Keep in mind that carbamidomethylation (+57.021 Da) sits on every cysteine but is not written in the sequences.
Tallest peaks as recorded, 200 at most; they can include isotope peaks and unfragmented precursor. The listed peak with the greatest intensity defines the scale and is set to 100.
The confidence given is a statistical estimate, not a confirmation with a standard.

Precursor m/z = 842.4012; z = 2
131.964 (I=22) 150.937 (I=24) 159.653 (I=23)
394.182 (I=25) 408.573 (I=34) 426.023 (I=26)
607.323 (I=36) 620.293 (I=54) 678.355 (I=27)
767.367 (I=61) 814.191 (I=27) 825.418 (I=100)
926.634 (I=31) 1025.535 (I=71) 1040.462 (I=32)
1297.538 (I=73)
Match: AGTGGDEASIFAGDLFR
Certainty: probable, 90%
PTMs: none
Elemental formula: C73H110N20O26
Precursor mass error: -1.3 ppm
Explained intensity: 35%
Cleavages seen: 4 of 16
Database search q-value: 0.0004
From protein: Peptide chain release factor 1 (prfA, A5FHI8)
Location: 116-132
Species: Flavobacterium johnsoniae
Observed mass: 1682.788 Da
Annotated peaks: 607.323 (y5); 678.355 (y6); 825.418 (y7); 1025.535 (y9)

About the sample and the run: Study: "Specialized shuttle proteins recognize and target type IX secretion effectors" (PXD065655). Organism(s): Flavobacterium johnsoniae. Cells cross-linked with DSSO, lysed in DDM, anti-GFP agarose pull-down, short SDS-PAGE stacking, in-gel trypsin digest; nanoLC C18 50 cm, Q Exactive Plus, data-dependent top-10 HCD, label-free quantification. Conditions of this sample: strain: CJ1827 (streptomycin-resistant derivative of ATCC 17061); material: cell lysate; medium: Casitone Yeast Extract (CYE); extract: anti-GFP co-immunoprecipitation after DSSO cross-linking. Proteins were subjected to digestion with trypsin. The peptides were measured on Q Exactive Plus. These are deconvoluted peaks, so an ion of higher charge, the precursor included, can appear at its 1+ m/z.